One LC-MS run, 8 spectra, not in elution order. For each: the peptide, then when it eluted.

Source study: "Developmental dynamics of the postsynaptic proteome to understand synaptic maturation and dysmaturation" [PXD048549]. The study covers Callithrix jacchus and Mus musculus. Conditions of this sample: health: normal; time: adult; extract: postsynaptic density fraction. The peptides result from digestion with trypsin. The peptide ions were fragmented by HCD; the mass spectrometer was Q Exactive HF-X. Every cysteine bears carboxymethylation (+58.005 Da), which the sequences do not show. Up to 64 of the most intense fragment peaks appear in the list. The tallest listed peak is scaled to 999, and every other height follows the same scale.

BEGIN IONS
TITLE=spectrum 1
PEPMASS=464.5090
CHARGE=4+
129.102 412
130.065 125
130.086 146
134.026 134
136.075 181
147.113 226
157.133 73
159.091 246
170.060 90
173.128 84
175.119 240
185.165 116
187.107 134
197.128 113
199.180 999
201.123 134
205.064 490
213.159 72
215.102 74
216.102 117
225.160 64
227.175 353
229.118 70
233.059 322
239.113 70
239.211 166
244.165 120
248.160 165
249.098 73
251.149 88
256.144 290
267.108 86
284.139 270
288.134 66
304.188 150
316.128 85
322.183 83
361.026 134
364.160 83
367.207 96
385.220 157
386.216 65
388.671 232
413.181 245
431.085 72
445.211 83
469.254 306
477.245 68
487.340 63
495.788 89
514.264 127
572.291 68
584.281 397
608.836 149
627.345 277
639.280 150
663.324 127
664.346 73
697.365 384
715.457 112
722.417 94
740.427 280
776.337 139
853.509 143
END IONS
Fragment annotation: 147.113 [y1 +K], 248.160 [y2 +T], 385.220 [y3 +H], 514.264 [y4 +E], 627.345 [y5 +L], 740.427 [y6 +I], 853.509 [y7 +L], 495.788 [y8^2 +H], 608.836 [y10^2 +PE], 227.175 [b2 +IL], 129.102 [y1-18], 130.086 [y1-17], 367.207 [y3-18], 722.417 [y6-18], 664.346 [y11-18^2], 199.180 [a2], 364.160 [int. PEH], 413.181 [int. PWE], 477.245 [int. PEHL], 639.280 [int. PWEPE], 776.337 [int. PWEPEH], 159.091 [imm W]
Call: ILPWEPEHLILEHTK
Chance of being right: 0.99
Other candidates: none in contention
tR = 206.7 min

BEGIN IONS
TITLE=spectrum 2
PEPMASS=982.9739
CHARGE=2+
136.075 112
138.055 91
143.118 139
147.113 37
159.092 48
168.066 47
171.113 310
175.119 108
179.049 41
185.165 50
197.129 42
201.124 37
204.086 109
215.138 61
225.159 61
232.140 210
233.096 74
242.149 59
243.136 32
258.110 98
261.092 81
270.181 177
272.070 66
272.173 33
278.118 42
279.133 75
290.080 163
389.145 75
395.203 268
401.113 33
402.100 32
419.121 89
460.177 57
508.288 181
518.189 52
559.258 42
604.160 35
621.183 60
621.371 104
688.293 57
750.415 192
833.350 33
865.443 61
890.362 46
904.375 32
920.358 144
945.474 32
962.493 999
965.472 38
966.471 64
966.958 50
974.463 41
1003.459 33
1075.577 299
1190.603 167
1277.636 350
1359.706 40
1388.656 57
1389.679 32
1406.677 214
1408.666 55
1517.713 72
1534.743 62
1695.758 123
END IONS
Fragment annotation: 175.119 [y1 +R], 232.140 [y2 +G], 395.203 [y3 +Y], 508.288 [y4 +L], 621.371 [y5 +L], 750.415 [y6 +E], 865.443 [y7 +D], 962.493 [y8 +P], 1075.577 [y9 +L], 1190.603 [y10 +D], 1277.636 [y11 +S], 1406.677 [y12 +E], 1534.743 [y13 +Q], 1695.758 [y14 +C], 171.113 [b2 +AV], 270.181 [b3 +V], 559.258 [b5 +CQ], 688.293 [b6 +E], 890.362 [b8 +SD], 945.474 [y8-17], 1388.656 [y12-18], 1517.713 [y13-17], 143.118 [a2], 974.463 [parent-17^2], 215.138 [int. EL-28], 233.096 [int. VC-28], 243.136 [int. EL], 258.110 [int. QE], 261.092 [int. VC], 290.080 [int. CQ], 389.145 [int. VCQ], 401.113 [int. CQE-18], 419.121 [int. CQE], 518.189 [int. VCQE], 136.075 [imm Y]
Call: AVVCQESDLPDELLYGR
Chance of being right: 0.90
Other candidates: none in contention
tR = 213.0 min

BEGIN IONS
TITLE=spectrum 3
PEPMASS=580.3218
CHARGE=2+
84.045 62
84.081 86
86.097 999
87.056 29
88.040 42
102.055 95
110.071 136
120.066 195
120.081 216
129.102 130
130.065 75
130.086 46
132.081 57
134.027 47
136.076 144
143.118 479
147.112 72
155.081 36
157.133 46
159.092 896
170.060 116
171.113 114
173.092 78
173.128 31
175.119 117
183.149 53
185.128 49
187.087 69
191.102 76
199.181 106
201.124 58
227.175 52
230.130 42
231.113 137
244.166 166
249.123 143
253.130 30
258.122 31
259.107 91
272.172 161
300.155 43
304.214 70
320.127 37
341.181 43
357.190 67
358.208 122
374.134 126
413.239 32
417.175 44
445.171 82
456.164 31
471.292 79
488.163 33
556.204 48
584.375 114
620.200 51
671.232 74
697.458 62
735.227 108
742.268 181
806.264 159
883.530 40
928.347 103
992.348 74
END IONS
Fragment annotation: 147.112 [y1 +K], 244.166 [y2 +P], 358.208 [y3 +N], 471.292 [y4 +I], 584.375 [y5 +L], 697.458 [y6 +L], 883.530 [y8 +DA], 129.102 [y1-18], 130.086 [y1-17], 341.181 [y3-17], 259.107 [b2-18], 374.134 [b3-18], 445.171 [b4-18], 102.055 [a1], 249.123 [a2], 300.155 [int. DAL], 413.239 [int. DALL], 84.045 [imm E-18], 84.081 [imm K-17], 86.097 [imm L/I], 87.056 [imm N], 88.040 [imm D], 120.081 [imm F]
Call: EFDALLINPK
Chance of being right: 0.99
Other candidates: none in contention
tR = 201.2 min

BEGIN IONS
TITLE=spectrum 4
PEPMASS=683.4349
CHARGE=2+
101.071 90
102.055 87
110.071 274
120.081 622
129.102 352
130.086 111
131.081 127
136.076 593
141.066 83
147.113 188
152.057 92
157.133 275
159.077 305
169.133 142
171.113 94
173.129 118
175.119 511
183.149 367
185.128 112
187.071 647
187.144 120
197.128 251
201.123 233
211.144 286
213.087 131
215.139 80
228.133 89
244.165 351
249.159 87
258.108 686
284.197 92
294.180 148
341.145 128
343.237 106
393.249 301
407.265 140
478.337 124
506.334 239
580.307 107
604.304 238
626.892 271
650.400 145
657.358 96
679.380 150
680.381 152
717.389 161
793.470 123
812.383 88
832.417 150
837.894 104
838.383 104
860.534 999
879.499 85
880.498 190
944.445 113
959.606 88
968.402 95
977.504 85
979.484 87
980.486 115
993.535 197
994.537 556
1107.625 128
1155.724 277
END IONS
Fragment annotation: 175.119 [y1 +R], 650.400 [y6], 860.534 [y8 +PL], 959.606 [y9 +V], 1155.724 [y11 +PV], 626.892 [y12^2 +P], 211.144 [b2 +LP], 407.265 [b4 +PV], 506.334 [b5 +V], 183.149 [a2], 478.337 [a5], 294.180 [int. PPV], 393.249 [int. PPVV]
Call: LPPVVPLPPPALR
Chance of being right: 0.99
Other candidates: none in contention
Apparently also in the isolation window: DAAINSLVEIYR, charge 2, m/z 682.37; its peaks: 187.071 [b2], 258.108 [b3], 580.307 [y4], 679.380 [y5], 879.499 [y7], 993.535 [y8]
tR = 209.2 min

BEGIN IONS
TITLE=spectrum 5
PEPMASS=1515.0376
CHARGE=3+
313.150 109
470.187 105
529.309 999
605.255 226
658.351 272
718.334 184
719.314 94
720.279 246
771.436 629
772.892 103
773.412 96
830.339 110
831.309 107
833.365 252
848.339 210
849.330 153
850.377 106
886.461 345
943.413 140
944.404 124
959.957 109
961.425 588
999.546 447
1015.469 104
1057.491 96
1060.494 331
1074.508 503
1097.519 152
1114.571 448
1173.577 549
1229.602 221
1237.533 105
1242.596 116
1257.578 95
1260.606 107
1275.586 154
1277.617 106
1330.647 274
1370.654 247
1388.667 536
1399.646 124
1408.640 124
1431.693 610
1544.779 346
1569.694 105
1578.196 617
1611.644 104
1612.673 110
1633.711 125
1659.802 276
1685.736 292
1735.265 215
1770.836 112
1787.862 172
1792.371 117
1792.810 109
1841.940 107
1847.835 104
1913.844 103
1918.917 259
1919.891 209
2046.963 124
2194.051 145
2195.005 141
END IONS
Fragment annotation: 529.309 [y4], 658.351 [y5 +E], 771.436 [y6 +L], 886.461 [y7 +D], 999.546 [y8 +I], 1114.571 [y9 +D], 1229.602 [y10 +D], 1330.647 [y11 +T], 1431.693 [y12 +T], 1544.779 [y13 +I], 772.892 [y13^2], 1659.802 [y14 +D], 1787.862 [y15 +Q], 1918.917 [y16 +M], 959.957 [y16^2], 2046.963 [y17 +Q], 1097.519 [y18^2 +F], 718.334 [b6], 833.365 [b7 +D], 961.425 [b8 +Q], 1074.508 [b9 +I], 1173.577 [b10 +V], 1260.606 [b11 +S], 1388.667 [b12 +Q], 1770.836 [y15-17], 1015.469 [y17-17^2], 1569.694 [y26-17^2], 943.413 [b8-18], 944.404 [b8-17], 1057.491 [b9-17], 1242.596 [b11-18], 1370.654 [b12-18], 313.150 [int. PQS], 470.187 [int. QPED], 605.255 [int. PQSYE], 720.279 [int. PQSYED]
Call: IPQSYEDQIVSQPEDQYSELFQMQDITTDDIDLEPEKR
Chance of being right: 0.99
Other candidates: none in contention
tR = 225.2 min

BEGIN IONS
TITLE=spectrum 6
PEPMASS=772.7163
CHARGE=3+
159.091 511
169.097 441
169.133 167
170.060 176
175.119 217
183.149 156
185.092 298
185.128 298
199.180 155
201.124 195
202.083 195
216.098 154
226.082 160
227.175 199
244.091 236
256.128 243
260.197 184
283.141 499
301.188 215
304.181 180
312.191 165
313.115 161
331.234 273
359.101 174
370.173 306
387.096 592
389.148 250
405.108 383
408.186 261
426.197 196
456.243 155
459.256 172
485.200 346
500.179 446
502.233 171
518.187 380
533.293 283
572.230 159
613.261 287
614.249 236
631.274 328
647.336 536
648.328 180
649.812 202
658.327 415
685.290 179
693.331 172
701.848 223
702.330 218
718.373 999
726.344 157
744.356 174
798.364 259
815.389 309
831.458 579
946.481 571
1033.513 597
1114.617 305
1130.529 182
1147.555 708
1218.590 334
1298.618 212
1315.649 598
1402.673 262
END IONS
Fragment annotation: 260.197 [y2 +LK], 331.234 [y3 +A], 533.293 [y5 +SD], 647.336 [y6 +N], 718.373 [y7 +A], 831.458 [y8 +L], 946.481 [y9 +D], 1033.513 [y10 +S], 1147.555 [y11 +N], 1218.590 [y12 +A], 1315.649 [y13 +P], 658.327 [y13^2], 1402.673 [y14 +S], 701.848 [y14^2], 244.091 [b2 +EN], 405.108 [b3 +C], 518.187 [b4 +L], 631.274 [b5 +I], 744.356 [b6 +L], 815.389 [b7 +A], 1130.529 [y11-17], 1298.618 [y13-17], 649.812 [y13-17^2], 693.331 [y14-17^2], 226.082 [b2-18], 387.096 [b3-18], 500.179 [b4-18], 613.261 [b5-18], 614.249 [b5-17], 726.344 [b6-18], 798.364 [b7-17], 216.098 [a2], 169.097 [int. PA], 185.092 [int. SP], 185.128 [int. LA], 199.180 [int. LI-28], 202.083 [int. NS], 227.175 [int. LI], 256.128 [int. SPA], 283.141 [int. PAN], 370.173 [int. SPAN], 389.148 [int. NCL], 485.200 [int. PANSD], 502.233 [int. NCLI]
Call: ENCLILAVSPANSDLANSDALK
Chance of being right: 0.99
Other candidates: none in contention
tR = 214.4 min

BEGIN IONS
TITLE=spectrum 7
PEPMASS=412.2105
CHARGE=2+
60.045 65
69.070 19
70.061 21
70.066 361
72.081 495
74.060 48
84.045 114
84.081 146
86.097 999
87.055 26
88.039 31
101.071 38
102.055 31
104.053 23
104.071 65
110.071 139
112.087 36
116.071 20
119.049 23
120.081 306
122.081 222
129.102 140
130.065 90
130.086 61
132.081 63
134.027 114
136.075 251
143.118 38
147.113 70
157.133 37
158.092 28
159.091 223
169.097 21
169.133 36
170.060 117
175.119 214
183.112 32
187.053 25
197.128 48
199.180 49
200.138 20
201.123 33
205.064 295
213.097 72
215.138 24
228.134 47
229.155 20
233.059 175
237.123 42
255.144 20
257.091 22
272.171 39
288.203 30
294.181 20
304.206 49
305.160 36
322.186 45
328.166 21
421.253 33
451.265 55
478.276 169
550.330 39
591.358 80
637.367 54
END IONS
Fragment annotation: 175.119 [y1 +R], 322.186 [y2 +F], 421.253 [y3 +V], 478.276 [y4 +G], 591.358 [y5 +L], 233.059 [b2 +CA], 158.092 [y1-17], 305.160 [y2-17], 134.027 [a1], 205.064 [a2], 72.081 [imm V], 86.097 [imm L/I], 112.087 [imm R-17], 120.081 [imm F]
Call: CALGVFR
Chance of being right: 0.99
Other candidates: none in contention
tR = 176.4 min

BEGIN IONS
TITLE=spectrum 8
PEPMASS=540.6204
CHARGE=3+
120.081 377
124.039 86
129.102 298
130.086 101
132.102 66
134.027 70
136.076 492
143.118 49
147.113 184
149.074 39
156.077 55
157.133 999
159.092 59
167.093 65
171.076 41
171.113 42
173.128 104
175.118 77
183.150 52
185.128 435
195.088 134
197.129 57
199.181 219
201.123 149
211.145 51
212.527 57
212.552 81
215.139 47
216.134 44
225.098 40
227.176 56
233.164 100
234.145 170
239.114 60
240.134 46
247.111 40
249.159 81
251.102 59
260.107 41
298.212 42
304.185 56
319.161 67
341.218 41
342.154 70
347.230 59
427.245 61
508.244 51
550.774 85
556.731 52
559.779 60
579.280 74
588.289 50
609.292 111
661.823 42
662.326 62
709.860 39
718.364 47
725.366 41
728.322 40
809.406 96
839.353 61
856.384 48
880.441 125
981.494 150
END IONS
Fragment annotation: 147.113 [y1 +K], 234.145 [y2 +S], 347.230 [y3 +L], 508.244 [y4 +C], 609.292 [y5 +T], 809.406 [y7 +SI], 880.441 [y8 +A], 981.494 [y9 +T], 559.779 [y10^2 +H], 588.289 [y11^2 +G], 661.823 [y12^2 +F], 718.364 [y13^2 +L], 185.128 [b2 +AL], 298.212 [b3 +L], 129.102 [y1-18], 130.086 [y1-17], 216.134 [y2-18], 550.774 [y10-18^2], 579.280 [y11-18^2], 157.133 [a2], 167.093 [int. GH-28], 173.128 [int. SI-28], 195.088 [int. GH], 197.129 [int. IT-18], 199.181 [int. LL-28], 201.123 [int. SI], 215.139 [int. IT], 227.176 [int. LL], 239.114 [int. HT], 342.154 [int. FGH], 120.081 [imm F], 662.326 [y12^2 M+1]
Call: ALLFGHTASITCLSK
Chance of being right: 0.99
Other candidates: none in contention
tR = 203.0 min